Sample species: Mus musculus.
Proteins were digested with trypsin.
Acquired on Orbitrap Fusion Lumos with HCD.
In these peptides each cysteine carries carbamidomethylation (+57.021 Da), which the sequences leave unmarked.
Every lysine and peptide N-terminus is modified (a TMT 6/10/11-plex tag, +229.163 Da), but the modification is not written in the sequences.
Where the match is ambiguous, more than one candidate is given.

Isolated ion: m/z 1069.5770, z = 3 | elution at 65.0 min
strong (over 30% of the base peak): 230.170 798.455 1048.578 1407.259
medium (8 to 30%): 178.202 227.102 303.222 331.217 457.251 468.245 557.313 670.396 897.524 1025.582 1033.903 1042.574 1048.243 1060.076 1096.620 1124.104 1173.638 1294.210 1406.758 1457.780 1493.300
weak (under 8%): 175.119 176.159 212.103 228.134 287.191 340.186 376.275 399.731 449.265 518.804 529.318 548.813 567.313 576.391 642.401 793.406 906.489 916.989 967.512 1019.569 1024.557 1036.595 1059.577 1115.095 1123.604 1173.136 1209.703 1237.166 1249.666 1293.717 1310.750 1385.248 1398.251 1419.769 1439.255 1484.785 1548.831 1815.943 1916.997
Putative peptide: TPEIQVQALTGPNQGITEILM(ox)NRPNAR
Probability correct: 0.90
Mods: oxidation on M21 | Calculated mass: 3205.7080 Da | Precursor mass error: +0.4 ppm | Matched intensity: 37% | Cleavages seen: 11 of 26 | Species: Mus musculus | Measured neutral mass: 3205.709 Da | Order not shown by the fragments: P2-E3, G11-R23, P24-A26
Explained peaks: 175.119 is y1 +R; 457.251 is y4 +PNA; 331.217 is b1 +T; 557.313 is b3 +PE; 670.396 is b4 +I; 798.455 is b5 +Q; 897.524 is b6 +V; 1025.582 is b7 +Q; 1096.620 is b8 +A; 1209.703 is b9 +L; 1310.750 is b10 +T; 1036.595 is y9-CH4SO; 1293.717 is b10-NH3; 303.222 is a1; 529.318 is a3; 642.401 is a4; 1048.243 is precursor-CH4SO^3; 340.186 is PEI internal; 468.245 is PEIQ internal; 567.313 is PEIQV internal; 230.170 is whole tag